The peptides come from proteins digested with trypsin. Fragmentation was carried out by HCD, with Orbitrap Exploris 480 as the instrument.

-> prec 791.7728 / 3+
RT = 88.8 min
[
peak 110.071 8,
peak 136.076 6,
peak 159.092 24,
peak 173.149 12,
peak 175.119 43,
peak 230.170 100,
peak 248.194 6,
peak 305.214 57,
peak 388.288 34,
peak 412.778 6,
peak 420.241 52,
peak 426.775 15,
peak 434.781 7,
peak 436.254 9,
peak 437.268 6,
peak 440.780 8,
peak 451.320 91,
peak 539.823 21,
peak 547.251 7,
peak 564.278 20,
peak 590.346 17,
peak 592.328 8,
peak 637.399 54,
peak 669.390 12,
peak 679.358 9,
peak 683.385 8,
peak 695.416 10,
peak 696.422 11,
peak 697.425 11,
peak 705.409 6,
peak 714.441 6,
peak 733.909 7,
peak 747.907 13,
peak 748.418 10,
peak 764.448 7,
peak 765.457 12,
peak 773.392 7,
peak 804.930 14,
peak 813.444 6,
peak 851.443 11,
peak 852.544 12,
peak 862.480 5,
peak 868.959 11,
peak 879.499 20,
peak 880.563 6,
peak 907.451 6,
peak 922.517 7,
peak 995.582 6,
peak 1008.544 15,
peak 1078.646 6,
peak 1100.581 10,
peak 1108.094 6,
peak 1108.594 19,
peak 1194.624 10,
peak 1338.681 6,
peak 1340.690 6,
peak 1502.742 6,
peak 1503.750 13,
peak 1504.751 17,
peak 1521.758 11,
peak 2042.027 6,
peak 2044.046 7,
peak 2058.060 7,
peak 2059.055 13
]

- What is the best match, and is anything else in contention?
  [+304.2071]-DK[+304.2071]PETWENQWK[+304.2071]
Reliability: 0.99

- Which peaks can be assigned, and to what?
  {"y1": 451.320, "y2": 637.399, "y3": 765.457, "y4": 879.499, "y5": 1008.544, "y6": 1194.624, "y9": 1521.758, "b1": 420.241, "b2": 852.544, "b2^2": 426.775, "b4": 1078.646, "b4^2": 539.823, "b5^2": 590.346, "b6^2": 683.385, "b7^2": 747.907, "b8^2": 804.930, "b9^2": 868.959, "y4-NH3": 862.480, "y9-H2O": 1503.750, "y9-NH3": 1504.751, "imm. W": 159.092, "tag ion": 305.214}